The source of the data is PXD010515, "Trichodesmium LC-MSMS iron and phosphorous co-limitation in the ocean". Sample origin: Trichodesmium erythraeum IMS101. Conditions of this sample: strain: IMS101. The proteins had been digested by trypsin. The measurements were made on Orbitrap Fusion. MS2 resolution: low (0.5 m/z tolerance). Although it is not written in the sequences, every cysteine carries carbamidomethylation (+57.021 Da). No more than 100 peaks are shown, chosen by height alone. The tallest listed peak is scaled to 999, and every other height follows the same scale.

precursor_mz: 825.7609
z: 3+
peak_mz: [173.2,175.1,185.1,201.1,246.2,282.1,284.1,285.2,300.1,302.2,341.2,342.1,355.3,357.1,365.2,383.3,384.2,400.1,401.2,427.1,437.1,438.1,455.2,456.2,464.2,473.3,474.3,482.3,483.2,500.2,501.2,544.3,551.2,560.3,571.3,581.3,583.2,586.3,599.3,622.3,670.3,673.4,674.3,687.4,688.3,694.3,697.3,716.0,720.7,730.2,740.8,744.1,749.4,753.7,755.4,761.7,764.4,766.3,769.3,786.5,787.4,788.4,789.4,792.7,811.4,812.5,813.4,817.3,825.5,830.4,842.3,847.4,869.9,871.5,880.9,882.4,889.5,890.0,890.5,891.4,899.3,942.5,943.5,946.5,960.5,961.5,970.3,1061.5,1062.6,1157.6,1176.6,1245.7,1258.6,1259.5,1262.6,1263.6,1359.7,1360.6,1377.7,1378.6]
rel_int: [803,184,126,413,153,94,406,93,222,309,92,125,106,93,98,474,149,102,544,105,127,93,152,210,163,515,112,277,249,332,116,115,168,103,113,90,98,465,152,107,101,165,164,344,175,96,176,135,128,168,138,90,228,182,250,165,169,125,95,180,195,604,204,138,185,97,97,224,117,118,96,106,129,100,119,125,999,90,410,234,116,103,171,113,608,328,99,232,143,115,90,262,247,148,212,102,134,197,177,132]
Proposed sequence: TVTVVVNDGNVDSNTATTTINIAR
Confidence: near certain, 99%
Theoretical neutral mass: 2474.2613 Da; Precursor mass error: -0.2 ppm; Cleavages seen: 17 of 23; Taxon: Trichodesmium erythraeum; Residues whose order the peaks leave open: T1-V2, D8-V11, S13-N14, N21-I22
Peak identities: 175.1 [y1], 246.2 [y2], 473.3 [y4], 586.3 [y5], 687.4 [y6], 788.4 [y7], 889.5 [y8], 960.5 [y9], 1061.5 [y10], 1262.6 [y12], 1377.7 [y13], 882.4 [y17++], 201.1 [b2], 302.2 [b3], 401.2 [b4], 500.2 [b5], 599.3 [b6], 341.2 [y3-H2O], 456.2 [y4-NH3], 943.5 [y9-NH3], 1157.6 [y11-H2O], 284.1 [b3-H2O], 383.3 [b4-H2O], 482.3 [b5-H2O], 581.3 [b6-H2O], 811.4 [b8-NH3], 749.4 [b15-H2O++], 173.2 [a2], 384.2 [b4-H2O M+1], 474.3 [y4 M+1], 501.2 [b5 M+1], 688.3 [y6 M+1], 789.4 [y7 M+1], 812.5 [b8-NH3 M+1], 961.5 [y9 M+1], 1062.6 [y10 M+1], 1263.6 [y12 M+1], 1378.6 [y13 M+1]